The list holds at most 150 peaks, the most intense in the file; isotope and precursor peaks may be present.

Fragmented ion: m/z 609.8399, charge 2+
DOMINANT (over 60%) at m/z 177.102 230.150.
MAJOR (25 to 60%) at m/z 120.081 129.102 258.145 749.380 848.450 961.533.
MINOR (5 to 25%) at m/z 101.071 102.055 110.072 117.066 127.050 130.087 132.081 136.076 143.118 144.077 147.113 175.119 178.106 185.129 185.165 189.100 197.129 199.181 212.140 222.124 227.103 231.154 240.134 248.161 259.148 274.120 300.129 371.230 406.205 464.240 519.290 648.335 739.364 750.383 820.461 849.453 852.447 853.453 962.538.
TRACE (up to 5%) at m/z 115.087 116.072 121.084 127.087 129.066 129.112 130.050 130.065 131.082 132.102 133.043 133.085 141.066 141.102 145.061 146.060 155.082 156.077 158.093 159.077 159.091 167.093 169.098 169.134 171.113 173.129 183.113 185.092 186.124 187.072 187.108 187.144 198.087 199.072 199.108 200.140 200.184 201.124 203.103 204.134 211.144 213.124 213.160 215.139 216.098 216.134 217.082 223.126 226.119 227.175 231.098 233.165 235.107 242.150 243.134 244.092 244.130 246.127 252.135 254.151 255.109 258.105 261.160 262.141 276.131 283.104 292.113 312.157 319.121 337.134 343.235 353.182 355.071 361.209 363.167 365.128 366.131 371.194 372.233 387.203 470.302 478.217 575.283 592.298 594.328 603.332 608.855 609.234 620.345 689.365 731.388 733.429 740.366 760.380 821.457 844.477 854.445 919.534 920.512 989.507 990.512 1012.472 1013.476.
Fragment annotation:
  175.12 y1 +R
  406.21 y4 +GSS
  519.29 y5 +L
  648.34 y6 +E
  749.38 y7 +T
  848.45 y8 +V
  961.53 y9 +L
  145.06 b1 +[+57.0215]-S
  258.15 b2 +L
  371.23 b3 +L
  470.30 b4 +V
  158.09 y1-NH3
  240.13 b2-H2O
  117.07 a1
  230.15 a2
  343.24 a3
  102.06 imm. E
  231.15 a2 13C
  259.15 b2 13C
  372.23 b3 13C
  750.38 y7 13C
  849.45 y8 13C
  962.54 y9 13C
Peptide call: [+57.0215]-SLLVTELGSSR (prob. 65%)

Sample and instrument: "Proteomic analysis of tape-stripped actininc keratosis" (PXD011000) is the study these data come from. Sampled organism(s): Homo sapiens. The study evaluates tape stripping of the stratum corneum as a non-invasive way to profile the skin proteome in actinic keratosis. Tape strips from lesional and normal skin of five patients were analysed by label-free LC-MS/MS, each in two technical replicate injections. The sample: material: skin stratum corneum (tape strip); clinical group: actinic keratosis lesion. Digested with trypsin. These are HCD spectra acquired on Q Exactive.